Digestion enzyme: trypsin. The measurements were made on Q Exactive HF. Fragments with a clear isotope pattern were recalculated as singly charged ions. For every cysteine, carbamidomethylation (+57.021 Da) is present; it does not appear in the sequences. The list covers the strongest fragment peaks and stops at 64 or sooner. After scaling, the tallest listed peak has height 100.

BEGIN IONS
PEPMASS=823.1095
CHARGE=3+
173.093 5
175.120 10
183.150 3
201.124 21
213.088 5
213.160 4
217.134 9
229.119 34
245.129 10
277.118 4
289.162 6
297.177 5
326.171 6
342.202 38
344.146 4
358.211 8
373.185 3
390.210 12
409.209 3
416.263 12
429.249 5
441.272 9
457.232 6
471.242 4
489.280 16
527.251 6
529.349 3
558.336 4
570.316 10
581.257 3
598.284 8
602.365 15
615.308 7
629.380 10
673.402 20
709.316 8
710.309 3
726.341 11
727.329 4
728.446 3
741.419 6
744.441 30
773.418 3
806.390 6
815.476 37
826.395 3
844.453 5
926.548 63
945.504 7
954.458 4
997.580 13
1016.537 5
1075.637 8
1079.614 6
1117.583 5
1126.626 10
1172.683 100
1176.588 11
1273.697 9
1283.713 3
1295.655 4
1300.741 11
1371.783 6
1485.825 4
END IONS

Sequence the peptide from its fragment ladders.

Neutral precursor mass: 2466.307 Da, from m/z 823.1095 at charge 3+.

y ladder, read from the C-terminal end, beginning with water plus a proton (19.018):
y1 175.120: +156.102 = R
y(n) 289.162: +114.042 = possibly N, or G + G
y(n) 390.210: +101.048 = T
y(n) 489.280: +99.070 = V
y(n) 602.365: +113.085 = L/I
y(n) 673.402: +71.037 = A
y(n) 744.441: +71.039 = A
y(n) 815.476: +71.035 = A
y(n) 1075.637: +260.161 = a gap (could be F + L/I, in either order)
y(n) 1172.683: +97.046 = P
y(n) 1300.741: +128.058 = Q
y(n) 1371.783: +71.042 = A
y(n) 1485.825: +114.042 = N
Beyond the last y ion, up to the whole peptide (MH+): 981.49 = a gap that this step does not resolve

b ladder, read from the N-terminal end, beginning with a proton (1.007):
b2 229.119: +228.112 = a gap (could be D + L/I, or E + V, or M + P, in either order)
b3 342.202: +113.083 = L/I
b4 441.272: +99.070 = V
b5 570.316: +129.044 = E
b(n) 1295.655: +725.339 = a gap that this step does not resolve

b 570.316 plus y 1485.825 differs from the neutral mass plus two protons by 412.18 = a gap that this step does not resolve

Combined: <228.112>LVE<412.18>NAQP<260.161>AAALVT<114.042>R. These steps give only the mass of each gap. Each L may be isoleucine.

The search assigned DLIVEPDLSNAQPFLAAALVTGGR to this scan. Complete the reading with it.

DL accounts for the 228.112 gap (calc. 228.111).
PDLS accounts for the 412.18 gap (calc. 412.196).
FL accounts for the 260.161 gap (calc. 260.152).
GG accounts for the 114.042 gap (calc. 114.043).
Calculated mass 2466.312 Da; observed 2466.307 Da.

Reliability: 99%
Annotated peaks: 175.120 (y1); 201.124 (a2); 213.088 (internal PD); 213.160 (internal IV); 217.134 (internal PF-28); 229.119 (b2); 245.129 (internal PF); 289.162 (y3); 326.171 (internal VEP); 342.202 (b3); 358.211 (internal PFL); 373.185 (y4-17); 390.210 (y4); 429.249 (internal PFLA); 441.272 (b4); 489.280 (y5); 527.251 (internal PDLSN); 570.316 (b5); 598.284 (internal PDLSNA); 602.365 (y6); 673.402 (y7); 744.441 (y8); 815.476 (y9); 1075.637 (y11); 1172.683 (y12); 1283.713 (y13-17); 1295.655 (b12); 1300.741 (y13); 1371.783 (y14); 1485.825 (y15)